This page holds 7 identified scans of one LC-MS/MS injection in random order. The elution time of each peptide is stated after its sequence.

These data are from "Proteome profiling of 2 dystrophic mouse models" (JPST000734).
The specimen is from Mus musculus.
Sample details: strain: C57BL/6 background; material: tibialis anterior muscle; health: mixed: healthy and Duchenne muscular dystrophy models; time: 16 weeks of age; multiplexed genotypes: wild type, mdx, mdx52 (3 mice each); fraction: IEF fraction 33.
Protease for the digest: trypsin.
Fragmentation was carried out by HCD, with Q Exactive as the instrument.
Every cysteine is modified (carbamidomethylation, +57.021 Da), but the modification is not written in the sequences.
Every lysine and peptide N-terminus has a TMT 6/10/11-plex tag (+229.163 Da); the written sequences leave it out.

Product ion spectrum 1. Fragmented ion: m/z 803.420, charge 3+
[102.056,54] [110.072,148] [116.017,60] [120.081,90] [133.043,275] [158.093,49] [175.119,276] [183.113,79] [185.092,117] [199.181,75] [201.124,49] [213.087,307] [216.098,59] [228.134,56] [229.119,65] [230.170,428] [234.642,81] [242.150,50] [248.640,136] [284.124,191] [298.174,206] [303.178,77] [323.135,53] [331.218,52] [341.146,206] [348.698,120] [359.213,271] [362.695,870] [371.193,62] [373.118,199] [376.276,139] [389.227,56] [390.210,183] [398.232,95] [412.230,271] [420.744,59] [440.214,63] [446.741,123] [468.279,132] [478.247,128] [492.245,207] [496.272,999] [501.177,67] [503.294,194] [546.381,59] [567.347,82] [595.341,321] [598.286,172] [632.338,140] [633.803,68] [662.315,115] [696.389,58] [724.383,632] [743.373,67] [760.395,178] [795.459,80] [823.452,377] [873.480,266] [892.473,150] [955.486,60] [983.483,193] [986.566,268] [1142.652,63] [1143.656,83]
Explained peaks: {"175.119": "y1", "303.178": "y2", "390.210": "y3", "503.294": "y4", "632.338": "y5", "760.395": "y6", "873.480": "y7", "986.566": "y8", "1142.652": "y10", "359.213": "b1", "496.272": "b2", "248.640": "b2++", "595.341": "b3", "298.174": "b3++", "724.383": "b4", "362.695": "b4++", "823.452": "b5", "412.230": "b5++", "983.483": "b6", "492.245": "b6++", "598.286": "b8++", "633.803": "b9++", "662.315": "b10++", "158.093": "y1-NH3", "743.373": "y6-NH3", "331.218": "a1", "468.279": "a2", "567.347": "a3", "696.389": "a4", "795.459": "a5", "955.486": "a6", "183.113": "internal-LS-H2O", "185.092": "internal-PD-CO", "201.124": "internal-LS", "213.087": "internal-PD", "216.098": "internal-SQ", "228.134": "internal-AGV", "229.119": "internal-VE", "242.150": "internal-IQ", "284.124": "internal-PDA", "341.146": "internal-PDAG", "371.193": "internal-IQE", "373.118": "internal-CPD", "440.214": "internal-PDAGV", "102.056": "immonium E", "110.072": "immonium H", "133.043": "immonium C(cam)", "230.170": "tag ion", "1143.656": "y10 13C"}
Putative IDs:
  EHVEVCPDAGVIIQELSQR - near certain, 99%
Elution time: 53.5 minutes

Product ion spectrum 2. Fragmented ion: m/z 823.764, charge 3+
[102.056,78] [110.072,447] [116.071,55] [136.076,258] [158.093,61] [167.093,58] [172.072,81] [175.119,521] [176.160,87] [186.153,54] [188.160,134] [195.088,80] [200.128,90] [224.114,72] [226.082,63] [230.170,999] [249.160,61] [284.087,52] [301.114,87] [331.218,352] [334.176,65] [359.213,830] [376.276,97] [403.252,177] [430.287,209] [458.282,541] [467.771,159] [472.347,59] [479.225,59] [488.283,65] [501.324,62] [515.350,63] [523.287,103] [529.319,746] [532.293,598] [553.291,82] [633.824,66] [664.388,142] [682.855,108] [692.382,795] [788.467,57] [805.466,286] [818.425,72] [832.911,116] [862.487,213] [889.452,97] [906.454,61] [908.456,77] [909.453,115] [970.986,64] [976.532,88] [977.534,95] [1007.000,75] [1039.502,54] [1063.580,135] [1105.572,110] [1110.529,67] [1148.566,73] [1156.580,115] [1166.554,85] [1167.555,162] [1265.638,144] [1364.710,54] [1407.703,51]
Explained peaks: {"175.119": "y1", "403.252": "y4++", "467.771": "y5++", "1063.580": "y6", "532.293": "y6++", "1265.638": "y8", "1364.710": "y9", "682.855": "y9++", "832.911": "y12++", "889.452": "y13++", "970.986": "y14++", "359.213": "b1", "458.282": "b2", "529.319": "b3", "692.382": "b4", "805.466": "b5", "862.487": "b6", "976.532": "b7", "1105.572": "b8", "158.093": "y1-NH3", "515.350": "y2-NH3", "788.467": "y4-NH3", "523.287": "y6-H2O++", "331.218": "a1", "430.287": "a2", "501.324": "a3", "664.388": "a4", "172.072": "internal-GN", "301.114": "internal-GNE", "334.176": "internal-VAY", "102.056": "immonium E", "136.076": "immonium Y", "230.170": "tag ion", "977.534": "b7 13C"}
Putative IDs:
  EVAYLGNEVSDEECLKR - near certain, 99%
Elution time: 42.8 minutes

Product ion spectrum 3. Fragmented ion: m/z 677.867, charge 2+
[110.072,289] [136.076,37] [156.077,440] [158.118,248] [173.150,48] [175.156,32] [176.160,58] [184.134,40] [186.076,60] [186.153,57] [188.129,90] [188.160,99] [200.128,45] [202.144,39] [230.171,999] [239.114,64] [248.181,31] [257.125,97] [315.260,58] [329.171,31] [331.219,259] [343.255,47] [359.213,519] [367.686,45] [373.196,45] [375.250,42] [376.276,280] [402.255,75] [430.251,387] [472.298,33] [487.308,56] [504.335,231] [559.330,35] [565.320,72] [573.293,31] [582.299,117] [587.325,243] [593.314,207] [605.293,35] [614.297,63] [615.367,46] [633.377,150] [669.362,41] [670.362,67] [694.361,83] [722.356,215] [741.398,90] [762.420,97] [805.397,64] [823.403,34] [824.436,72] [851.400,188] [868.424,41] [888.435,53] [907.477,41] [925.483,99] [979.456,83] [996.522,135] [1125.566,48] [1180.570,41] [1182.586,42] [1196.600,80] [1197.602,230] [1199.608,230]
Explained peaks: {"376.276": "y1", "504.335": "y2", "633.377": "y3", "762.420": "y4", "925.483": "y5", "996.522": "y6", "359.213": "b1", "430.251": "b2", "593.314": "b3", "722.356": "b4", "851.400": "b5", "979.456": "b6", "487.308": "y2-NH3", "615.367": "y3-H2O", "373.196": "y4-NH3++", "907.477": "y5-H2O", "331.219": "a1", "402.255": "a2", "565.320": "a3", "694.361": "a4", "823.403": "a5", "136.076": "immonium Y", "230.171": "tag ion"}
Putative IDs:
  EAYEEQK - near certain, 99%
Elution time: 23.6 minutes

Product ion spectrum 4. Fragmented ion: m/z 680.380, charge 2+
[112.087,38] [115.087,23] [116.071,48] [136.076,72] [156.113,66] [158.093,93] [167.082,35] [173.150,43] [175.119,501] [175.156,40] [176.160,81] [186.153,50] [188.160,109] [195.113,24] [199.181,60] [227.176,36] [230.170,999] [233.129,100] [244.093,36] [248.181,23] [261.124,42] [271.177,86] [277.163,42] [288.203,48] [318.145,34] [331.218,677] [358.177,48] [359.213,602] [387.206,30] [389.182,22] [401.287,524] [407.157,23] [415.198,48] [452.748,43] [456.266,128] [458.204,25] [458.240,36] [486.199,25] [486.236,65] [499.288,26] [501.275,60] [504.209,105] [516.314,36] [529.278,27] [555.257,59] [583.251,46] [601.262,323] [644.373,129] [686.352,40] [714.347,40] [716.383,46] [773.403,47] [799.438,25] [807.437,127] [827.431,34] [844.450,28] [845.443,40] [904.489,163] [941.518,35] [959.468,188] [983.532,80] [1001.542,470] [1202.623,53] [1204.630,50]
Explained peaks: {"175.119": "y1", "288.203": "y2", "401.287": "y3", "516.314": "y4", "644.373": "y6", "807.437": "y7", "904.489": "y8", "452.748": "y8++", "1001.542": "y9", "501.275": "y9++", "359.213": "b1", "456.266": "b2", "716.383": "b4", "773.403": "b5", "959.468": "b7", "158.093": "y1-NH3", "271.177": "y2-NH3", "499.288": "y4-NH3", "983.532": "y9-H2O", "331.218": "a1", "195.113": "internal-PP", "199.181": "internal-IL-CO", "227.176": "internal-IL", "233.129": "internal-PY-CO", "244.093": "internal-GAD", "261.124": "internal-PY", "318.145": "internal-PYG", "358.177": "internal-PPY", "389.182": "internal-PYGA", "407.157": "internal-YGAD", "415.198": "internal-PPYG", "486.236": "internal-PPYGA", "504.209": "internal-PYGAD", "601.262": "internal-PPYGAD", "112.087": "immonium R-NH3", "136.076": "immonium Y", "230.170": "tag ion"}
Putative IDs:
  EPPYGADILR - near certain, 99%
Elution time: 44.7 minutes

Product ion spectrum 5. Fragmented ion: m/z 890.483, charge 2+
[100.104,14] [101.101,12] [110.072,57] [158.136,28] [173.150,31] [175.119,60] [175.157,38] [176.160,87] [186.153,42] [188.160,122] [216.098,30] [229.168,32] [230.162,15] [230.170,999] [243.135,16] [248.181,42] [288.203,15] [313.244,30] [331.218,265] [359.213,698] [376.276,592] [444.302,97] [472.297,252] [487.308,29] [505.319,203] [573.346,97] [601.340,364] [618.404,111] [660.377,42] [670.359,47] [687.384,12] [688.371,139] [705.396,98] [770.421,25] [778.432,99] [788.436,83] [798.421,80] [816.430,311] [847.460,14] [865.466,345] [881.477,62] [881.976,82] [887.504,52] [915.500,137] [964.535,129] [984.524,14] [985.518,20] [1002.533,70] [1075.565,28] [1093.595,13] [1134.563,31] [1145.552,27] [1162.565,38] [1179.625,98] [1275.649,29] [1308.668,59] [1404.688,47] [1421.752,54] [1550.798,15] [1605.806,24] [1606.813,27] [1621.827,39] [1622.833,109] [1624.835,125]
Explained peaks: {"376.276": "y1", "505.319": "y2", "618.404": "y3", "778.432": "y4", "865.466": "y5", "964.535": "y6", "1179.625": "y8", "1308.668": "y9", "1421.752": "y10", "359.213": "b1", "472.297": "b2", "601.340": "b3", "688.371": "b4", "816.430": "b5", "915.500": "b6", "1002.533": "b7", "1162.565": "b8", "1275.649": "b9", "1404.688": "b10", "487.308": "y2-H2O", "847.460": "y5-H2O", "1075.565": "y7-NH3", "670.359": "b4-H2O", "798.421": "b5-H2O", "984.524": "b7-H2O", "331.218": "a1", "444.302": "a2", "573.346": "a3", "660.377": "a4", "788.436": "a5", "887.504": "a6", "1134.563": "a8", "881.477": "prec-H2O++", "881.976": "prec-NH3++", "216.098": "internal-SQ", "243.135": "internal-LE", "230.170": "tag ion"}
Putative IDs:
  ELESQVSCLEK - near certain, 99%
Elution time: 42.7 minutes

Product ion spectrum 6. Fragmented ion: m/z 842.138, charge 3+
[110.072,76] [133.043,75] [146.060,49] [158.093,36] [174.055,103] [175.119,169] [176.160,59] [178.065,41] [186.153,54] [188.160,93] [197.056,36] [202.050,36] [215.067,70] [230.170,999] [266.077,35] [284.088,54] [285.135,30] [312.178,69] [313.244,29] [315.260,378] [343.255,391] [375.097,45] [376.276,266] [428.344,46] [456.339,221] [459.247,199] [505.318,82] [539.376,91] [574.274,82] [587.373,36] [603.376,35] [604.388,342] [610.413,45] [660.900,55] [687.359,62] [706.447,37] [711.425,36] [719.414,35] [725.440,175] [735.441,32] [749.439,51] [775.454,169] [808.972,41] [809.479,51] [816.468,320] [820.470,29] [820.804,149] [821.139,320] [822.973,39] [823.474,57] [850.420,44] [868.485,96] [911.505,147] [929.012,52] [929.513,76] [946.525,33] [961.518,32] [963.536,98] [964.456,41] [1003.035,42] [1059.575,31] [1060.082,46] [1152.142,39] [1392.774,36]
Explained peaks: {"376.276": "y1", "505.318": "y2", "604.388": "y3", "719.414": "y4", "816.468": "y5", "963.536": "y6", "660.900": "y7++", "711.425": "y8++", "775.454": "y10++", "868.485": "y12++", "961.518": "y14++", "343.255": "b1", "456.339": "b2", "603.376": "b3", "539.376": "b3-CH4SO", "610.413": "b4-CH4SO", "725.440": "b5-CH4SO", "911.505": "b7-CH4SO", "315.260": "a1", "428.344": "a2", "820.804": "prec-CH4SO+++", "587.373": "internal-GATK", "230.170": "tag ion", "821.139": "prec-CH4SO+++ 13C"}
Putative IDs:
  ILM[Oxidation]ADADGATKFPDVEK - near certain, 99%
Elution time: 48.9 minutes

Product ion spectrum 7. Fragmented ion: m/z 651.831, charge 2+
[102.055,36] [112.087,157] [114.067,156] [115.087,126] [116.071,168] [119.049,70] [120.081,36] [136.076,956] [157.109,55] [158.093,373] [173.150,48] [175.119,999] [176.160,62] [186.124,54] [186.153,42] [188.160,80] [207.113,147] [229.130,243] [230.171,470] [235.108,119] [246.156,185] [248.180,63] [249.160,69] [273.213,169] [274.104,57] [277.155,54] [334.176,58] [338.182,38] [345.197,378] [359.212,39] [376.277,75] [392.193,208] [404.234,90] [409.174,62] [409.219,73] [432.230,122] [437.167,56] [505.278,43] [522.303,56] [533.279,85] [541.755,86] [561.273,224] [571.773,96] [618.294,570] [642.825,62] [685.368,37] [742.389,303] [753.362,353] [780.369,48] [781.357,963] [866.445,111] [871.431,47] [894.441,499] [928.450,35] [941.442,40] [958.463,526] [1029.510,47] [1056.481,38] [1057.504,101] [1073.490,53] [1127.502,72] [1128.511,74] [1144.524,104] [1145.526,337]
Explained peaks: {"175.119": "y1", "246.156": "y2", "409.219": "y3", "522.303": "y4", "685.368": "y5", "742.389": "y6", "871.431": "y7", "958.463": "y8", "345.197": "b1", "432.230": "b2", "561.273": "b3", "618.294": "b4", "781.357": "b5", "894.441": "b6", "1057.504": "b7", "157.109": "y1-H2O", "158.093": "y1-NH3", "229.130": "y2-NH3", "392.193": "y3-NH3", "505.278": "y4-NH3", "941.442": "y8-NH3", "404.234": "a2", "533.279": "a3", "753.362": "a5", "866.445": "a6", "1029.510": "a7", "642.825": "prec-H2O++", "207.113": "internal-YA-CO", "235.108": "internal-YA", "249.160": "internal-YI-CO", "274.104": "internal-SEG", "277.155": "internal-YI", "334.176": "internal-GYI", "437.167": "internal-SEGY", "102.055": "immonium E", "112.087": "immonium R-NH3", "136.076": "immonium Y", "230.171": "tag ion"}
Putative IDs:
  DSEGYIYAR - near certain, 99%
Elution time: 31.7 minutes